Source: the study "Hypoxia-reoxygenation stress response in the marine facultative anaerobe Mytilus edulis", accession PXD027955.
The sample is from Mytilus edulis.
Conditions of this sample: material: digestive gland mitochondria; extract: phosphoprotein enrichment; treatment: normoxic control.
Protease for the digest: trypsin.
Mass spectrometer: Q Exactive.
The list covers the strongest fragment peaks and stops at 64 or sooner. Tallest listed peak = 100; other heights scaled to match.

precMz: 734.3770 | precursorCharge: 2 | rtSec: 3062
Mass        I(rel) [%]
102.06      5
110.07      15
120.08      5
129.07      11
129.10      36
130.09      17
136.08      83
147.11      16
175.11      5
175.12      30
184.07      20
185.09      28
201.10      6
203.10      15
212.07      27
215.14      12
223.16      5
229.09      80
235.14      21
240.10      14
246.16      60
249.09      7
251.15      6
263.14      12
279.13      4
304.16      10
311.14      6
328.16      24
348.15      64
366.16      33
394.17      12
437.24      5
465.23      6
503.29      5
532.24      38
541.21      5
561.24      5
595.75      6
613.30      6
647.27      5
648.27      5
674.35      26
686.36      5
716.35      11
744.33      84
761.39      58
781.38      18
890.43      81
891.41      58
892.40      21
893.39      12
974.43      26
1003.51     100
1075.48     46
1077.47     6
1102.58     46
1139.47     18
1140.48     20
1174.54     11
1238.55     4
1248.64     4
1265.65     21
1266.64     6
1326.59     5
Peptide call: TTYVIESGNQTVR
Match confidence: 99%
Modified residues: none | Formula: C62H102N18O23 | Calculated mass: 1466.7365 Da | Precursor error: +2.0 ppm | Share of listed intensity explained: 44% | Cleavages seen: 8 of 12 | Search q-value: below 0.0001 | Precursor neutral mass: 1466.739 Da | Order not shown by the fragments: G8-N9, Q10-V12
Fragment assignments: imm(E) 102.06, imm(Y) 136.08, a(2) 175.11, y(1) 175.12, b(2)-H2O 185.09, b(2) 203.10, int YV-CO 235.14, int YV 263.14, b(3)-H2O 348.15, b(3) 366.16, a(4) 437.24, b(4) 465.23, y(4) 503.29, y(6) 674.35, y(7) 761.39, y(8) 890.43, y(9) 1003.51, y(10) 1102.58, y(11) 1265.65
Looks chimeric with: NNVTM(+15.99)FPDNGDAR, charge 2, m/z 733.82; its peaks: b(2) 229.09, y(2) 246.16, b(3) 328.16, y(5) 532.24, y(7) 744.33, y(10) 1139.47